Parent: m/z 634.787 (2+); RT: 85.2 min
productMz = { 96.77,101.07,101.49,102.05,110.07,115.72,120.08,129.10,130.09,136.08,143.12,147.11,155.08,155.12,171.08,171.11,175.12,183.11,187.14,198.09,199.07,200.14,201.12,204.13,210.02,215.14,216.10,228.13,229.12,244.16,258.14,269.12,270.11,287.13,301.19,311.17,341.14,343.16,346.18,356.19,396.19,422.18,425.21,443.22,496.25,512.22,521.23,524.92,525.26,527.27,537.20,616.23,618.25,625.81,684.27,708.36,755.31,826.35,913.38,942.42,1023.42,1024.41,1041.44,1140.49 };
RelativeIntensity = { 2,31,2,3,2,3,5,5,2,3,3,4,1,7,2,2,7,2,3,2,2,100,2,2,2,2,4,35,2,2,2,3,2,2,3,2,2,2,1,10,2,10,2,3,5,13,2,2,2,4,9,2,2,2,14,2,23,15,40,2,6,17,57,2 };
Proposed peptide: (cam)-AVQSAAFDC(cam)SR
Posterior probability: 75%
Also possible: other (prob. 25%)
Measured neutral mass: 1267.559 Da
Fragment ions: y1 = 175.12; y3 = 422.18; y4 = 537.20; y5 = 684.27; y6 = 755.31; y7 = 826.35; y8 = 913.38; y9 = 1041.44; y9(2+) = 521.23; y10 = 1140.49; b2 = 228.13; b3 = 356.19; b4 = 443.22; y9-18 = 1023.42; y9-17 = 1024.41; y9-18(2+) = 512.22; b4-18 = 425.21; b5-18 = 496.25; a1 = 101.07; a2 = 200.14; internal-QS-18 = 198.09; internal-QS = 216.10; internal-QSA-18 = 269.12; internal-QSA = 287.13; imm(F) = 120.08

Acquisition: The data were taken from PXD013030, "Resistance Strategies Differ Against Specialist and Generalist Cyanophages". Experimental condition: organism: Synechococcus; treatment: cyanophage infection. Digestion enzyme: trypsin. Acquisition: HCD on Q Exactive.